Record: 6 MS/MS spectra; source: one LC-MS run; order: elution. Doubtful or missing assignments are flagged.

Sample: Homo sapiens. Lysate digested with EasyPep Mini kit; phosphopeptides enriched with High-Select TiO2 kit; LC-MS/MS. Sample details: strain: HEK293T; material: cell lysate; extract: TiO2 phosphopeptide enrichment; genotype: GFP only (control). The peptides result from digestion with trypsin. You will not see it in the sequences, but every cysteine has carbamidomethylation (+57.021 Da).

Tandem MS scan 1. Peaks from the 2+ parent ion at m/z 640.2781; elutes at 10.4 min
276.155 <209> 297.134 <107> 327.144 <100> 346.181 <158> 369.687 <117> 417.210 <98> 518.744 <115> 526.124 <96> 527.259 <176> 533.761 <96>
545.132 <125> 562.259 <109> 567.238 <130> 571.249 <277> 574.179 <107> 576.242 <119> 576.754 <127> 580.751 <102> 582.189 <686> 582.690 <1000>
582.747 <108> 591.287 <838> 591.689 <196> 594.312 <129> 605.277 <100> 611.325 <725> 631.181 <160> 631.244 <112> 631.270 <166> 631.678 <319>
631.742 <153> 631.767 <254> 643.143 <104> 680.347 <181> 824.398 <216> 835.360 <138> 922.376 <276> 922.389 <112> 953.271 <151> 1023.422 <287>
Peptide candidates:
#1 GAGATSGS[Phospho]PPAGRN, 0.90
#2 GAGATS[Phospho]GSPPAGRN, 0.05
Same sequence; the site is what is uncertain.
Calculated mass: 1278.5354 Da; Protein match: Methylated-DNA--protein-cysteine methyltransferase (MGMT, P16455); Organism: Homo sapiens; Neutral mass: 1278.542 Da
Peak labels (best match):
346.181	y3
611.325	y6
922.376	y9
1023.422	y10
576.242	y12 2+
680.347	y7-H3PO4
824.398	y9-H3PO4
527.259	y12-H3PO4 2+
567.238	y12-H2O 2+
571.249	b8-H3PO4
591.287	p-H3PO4 2+
631.270	p-H2O 2+
631.767	p-NH3 2+

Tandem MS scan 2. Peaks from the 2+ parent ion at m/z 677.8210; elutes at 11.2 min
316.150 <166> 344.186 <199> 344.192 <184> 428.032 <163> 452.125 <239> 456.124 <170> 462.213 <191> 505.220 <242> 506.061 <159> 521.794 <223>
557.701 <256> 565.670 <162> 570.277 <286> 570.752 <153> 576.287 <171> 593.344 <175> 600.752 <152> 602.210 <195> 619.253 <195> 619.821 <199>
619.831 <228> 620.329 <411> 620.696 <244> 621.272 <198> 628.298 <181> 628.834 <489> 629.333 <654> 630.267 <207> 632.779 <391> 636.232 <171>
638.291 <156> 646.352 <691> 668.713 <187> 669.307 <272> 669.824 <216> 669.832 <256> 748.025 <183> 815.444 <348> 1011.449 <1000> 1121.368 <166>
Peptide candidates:
#1 TNKPST[Phospho]PTTATR, 0.60
#2 TNKPS[Phospho]TPTTATR, 0.30
Same sequence; the site is what is uncertain.
Protein match: Spastin (SPAST, Q9UBP0); Organism: Homo sapiens; Neutral mass: 1353.627 Da
Peak labels (best match):
646.352	y6
1011.449	y9
570.277	y10 2+
344.192	b3
629.333	y6-NH3
628.834	p-H3PO4 2+
669.307	p-NH3 2+

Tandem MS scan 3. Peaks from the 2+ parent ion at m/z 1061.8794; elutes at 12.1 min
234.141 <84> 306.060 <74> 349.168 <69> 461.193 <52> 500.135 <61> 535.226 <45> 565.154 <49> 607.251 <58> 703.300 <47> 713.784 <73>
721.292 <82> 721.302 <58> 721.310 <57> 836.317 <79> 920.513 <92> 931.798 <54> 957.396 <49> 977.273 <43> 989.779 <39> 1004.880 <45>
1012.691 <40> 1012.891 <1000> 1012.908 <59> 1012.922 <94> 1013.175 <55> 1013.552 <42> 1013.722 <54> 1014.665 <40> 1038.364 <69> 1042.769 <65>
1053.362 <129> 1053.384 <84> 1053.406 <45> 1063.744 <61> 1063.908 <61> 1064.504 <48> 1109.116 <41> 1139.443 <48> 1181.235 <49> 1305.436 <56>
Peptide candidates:
#1 [Gln->pyro-Glu]-QNGSNDSDRYS[Phospho]DNEEDSK, 0.45
#2 [Gln->pyro-Glu]-QNGSNDS[Phospho]DRYSDNEEDSK, 0.30
#3 [Gln->pyro-Glu]-QNGSNDSDRY[Phospho]SDNEEDSK, 0.10
Same sequence; the site is what is uncertain.
Protein match: Lamina-associated polypeptide 2, isoforms beta/gamma (TMPO, P42167); Organism: Homo sapiens; Neutral mass: 2121.744 Da
Peak labels (best match):
234.141	y2
349.168	y3
607.251	y5
721.292	y6
836.317	y7
713.784	y12-H3PO4 2+
1053.362	p-NH3 2+

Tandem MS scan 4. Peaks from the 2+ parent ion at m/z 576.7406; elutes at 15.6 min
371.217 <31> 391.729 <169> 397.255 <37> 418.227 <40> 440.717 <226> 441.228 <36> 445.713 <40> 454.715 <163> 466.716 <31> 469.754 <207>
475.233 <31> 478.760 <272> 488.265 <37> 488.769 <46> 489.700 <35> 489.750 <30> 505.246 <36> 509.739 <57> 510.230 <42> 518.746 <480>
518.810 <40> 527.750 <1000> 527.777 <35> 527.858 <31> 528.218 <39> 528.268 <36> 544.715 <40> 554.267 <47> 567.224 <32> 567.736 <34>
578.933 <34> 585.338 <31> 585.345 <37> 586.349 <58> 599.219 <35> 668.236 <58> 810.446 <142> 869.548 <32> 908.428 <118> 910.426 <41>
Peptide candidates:
#1 SSS[Phospho]KES[Phospho]LVR, 0.90
#2 S[Phospho]SSKES[Phospho]LVR, 0.05
Same sequence; the site is what is uncertain.
Calculated mass: 1151.4625 Da; Protein match: Golgin subfamily A member 4 (GOLGA4, Q13439); Organism: Homo sapiens; Neutral mass: 1151.467 Da
Peak labels (best match):
554.267	y4
489.700	y7 2+
599.219	b5
585.338	y5-H3PO4
440.717	y7-H3PO4 2+
668.236	b6-H3PO4
527.750	p-H3PO4 2+
567.736	p-H2O 2+

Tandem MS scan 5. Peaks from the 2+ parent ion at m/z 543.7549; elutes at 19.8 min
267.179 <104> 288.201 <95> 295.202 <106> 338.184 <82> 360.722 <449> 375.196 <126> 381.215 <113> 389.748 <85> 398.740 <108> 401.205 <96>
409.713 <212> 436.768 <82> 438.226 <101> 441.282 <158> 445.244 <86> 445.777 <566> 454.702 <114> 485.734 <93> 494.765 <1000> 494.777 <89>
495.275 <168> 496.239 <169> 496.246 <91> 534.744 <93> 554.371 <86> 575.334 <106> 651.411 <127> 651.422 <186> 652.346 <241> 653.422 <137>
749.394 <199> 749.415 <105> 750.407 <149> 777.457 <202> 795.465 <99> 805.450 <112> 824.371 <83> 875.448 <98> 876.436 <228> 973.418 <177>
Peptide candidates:
#1 IGS[Phospho]PLS[Phospho]PKK, 0.99
Calculated mass: 1085.4923 Da; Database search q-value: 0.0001; Protein match: La-related protein 1B (LARP1B, Q659C4); Organism: Homo sapiens; Neutral mass: 1085.495 Da
Peak labels:
652.346	y5
749.394	y6
375.196	y6 2+
973.418	y8
441.282	y4-H3PO4
554.371	y5-H3PO4
651.422	y6-H3PO4
409.713	y7-H3PO4 2+
875.448	y8-H3PO4
438.226	y8-H3PO4 2+
494.765	p-H3PO4 2+
534.744	p-H2O 2+

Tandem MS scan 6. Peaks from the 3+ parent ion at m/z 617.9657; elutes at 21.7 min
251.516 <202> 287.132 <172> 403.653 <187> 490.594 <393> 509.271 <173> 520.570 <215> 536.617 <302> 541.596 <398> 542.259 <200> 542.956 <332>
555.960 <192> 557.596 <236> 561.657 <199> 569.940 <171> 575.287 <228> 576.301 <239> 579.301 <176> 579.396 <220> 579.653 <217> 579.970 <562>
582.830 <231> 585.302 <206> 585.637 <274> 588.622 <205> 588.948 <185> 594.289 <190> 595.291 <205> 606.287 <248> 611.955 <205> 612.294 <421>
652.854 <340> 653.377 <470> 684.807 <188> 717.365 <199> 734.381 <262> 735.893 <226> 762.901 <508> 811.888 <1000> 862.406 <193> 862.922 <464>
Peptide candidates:
#1 AGTGYAS[Phospho]PDRTHVLAAGK, 0.90
Calculated mass: 1850.8676 Da; Protein match: WD repeat-containing protein 62 (WDR62, O43379); Organism: Homo sapiens; Neutral mass: 1850.875 Da
Peak labels:
582.830	y11 2+
811.888	y15 2+
541.596	y15 3+
862.406	y16 2+
287.132	b4
652.854	y13-H3PO4 2+
734.381	y14-H3PO4 2+
762.901	y15-H3PO4 2+
585.302	p-H3PO4 3+
611.955	p-H2O 3+
612.294	p-NH3 3+
585.637	p-H3PO4 3+ M+1